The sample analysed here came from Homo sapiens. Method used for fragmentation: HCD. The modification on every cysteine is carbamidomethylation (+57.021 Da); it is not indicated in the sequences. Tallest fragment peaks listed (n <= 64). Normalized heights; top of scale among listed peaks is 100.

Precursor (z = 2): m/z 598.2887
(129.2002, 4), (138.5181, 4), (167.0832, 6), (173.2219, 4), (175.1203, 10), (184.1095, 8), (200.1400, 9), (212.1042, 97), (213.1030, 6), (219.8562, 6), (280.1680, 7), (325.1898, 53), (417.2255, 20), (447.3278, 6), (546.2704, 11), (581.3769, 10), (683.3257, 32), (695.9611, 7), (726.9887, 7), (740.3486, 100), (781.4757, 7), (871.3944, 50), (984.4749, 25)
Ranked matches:
1) PNLMGHENQR [near certain]
Mods: none
Molecular formula: C48H78N18O16S
Share of listed intensity explained: 83%
Bond coverage: 7 of 9
Protein: Frizzled-10 (FZD10, Q9ULW2)
Residues: 53-62
Stretches of unproven order: P1-N2, N8-Q9
Ions assigned:
(129.2002, 4) = n/a, (138.5181, 4) = n/a, (167.0832, 6) = n/a, (173.2219, 4) = n/a, (175.1203, 10) = y_1, (184.1095, 8) = a_2, (200.1400, 9) = n/a, (212.1042, 97) = b_2, (213.1030, 6) = n/a, (219.8562, 6) = n/a, (280.1680, 7) = n/a, (325.1898, 53) = b_3, (417.2255, 20) = y_3, (447.3278, 6) = n/a, (546.2704, 11) = y_4, (581.3769, 10) = n/a, (683.3257, 32) = y_5, (695.9611, 7) = n/a, (726.9887, 7) = n/a, (740.3486, 100) = y_6, (781.4757, 7) = n/a, (871.3944, 50) = y_7, (984.4749, 25) = y_8